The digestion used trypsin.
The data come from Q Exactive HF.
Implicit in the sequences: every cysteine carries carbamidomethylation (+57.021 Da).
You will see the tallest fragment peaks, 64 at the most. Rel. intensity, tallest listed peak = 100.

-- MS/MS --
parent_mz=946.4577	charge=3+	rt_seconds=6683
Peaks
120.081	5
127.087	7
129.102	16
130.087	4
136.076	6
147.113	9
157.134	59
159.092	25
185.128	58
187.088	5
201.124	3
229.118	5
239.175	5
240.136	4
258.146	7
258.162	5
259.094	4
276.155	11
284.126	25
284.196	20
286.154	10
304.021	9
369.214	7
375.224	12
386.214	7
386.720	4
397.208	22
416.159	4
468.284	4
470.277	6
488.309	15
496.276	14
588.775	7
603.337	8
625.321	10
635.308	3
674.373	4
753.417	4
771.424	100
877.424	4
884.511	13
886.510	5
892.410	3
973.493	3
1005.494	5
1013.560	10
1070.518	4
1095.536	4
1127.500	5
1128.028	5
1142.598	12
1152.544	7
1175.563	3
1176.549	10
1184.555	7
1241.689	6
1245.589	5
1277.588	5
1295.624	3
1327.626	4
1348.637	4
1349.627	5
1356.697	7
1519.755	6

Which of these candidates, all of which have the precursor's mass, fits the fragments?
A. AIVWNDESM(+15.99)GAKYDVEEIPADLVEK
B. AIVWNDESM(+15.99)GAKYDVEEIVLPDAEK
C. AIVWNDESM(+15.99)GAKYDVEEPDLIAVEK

A fits best.

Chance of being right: 99%
Ions assigned:
147.113: y1
276.155: y2
375.224: y3
488.309: y4
603.337: y5
674.373: y6
771.424: y7
386.214: y7(2+)
884.511: y8
1013.560: y9
1142.598: y10
1356.697: y12
1519.755: y13
1005.494: y18(2+)
1184.555: y21(2+)
1277.588: y22(2+)
185.128: b2
284.196: b3
470.277: b4
129.102: y1-18
130.087: y1-17
258.146: y2-18
753.417: y7-18
973.493: y18-64(2+)
1152.544: y21-64(2+)
1245.589: y22-64(2+)
157.134: a2
201.124: int(VE-28)
229.118: int(VE)
258.162: int(VW-28)
259.094: int(EE)
284.126: int(PAD)
286.154: int(VW)
397.208: int(IPAD)
416.159: int(WND)
496.276: int(PADLV)
625.321: int(PADLVE)
136.076: Imm-Y
159.092: Imm-W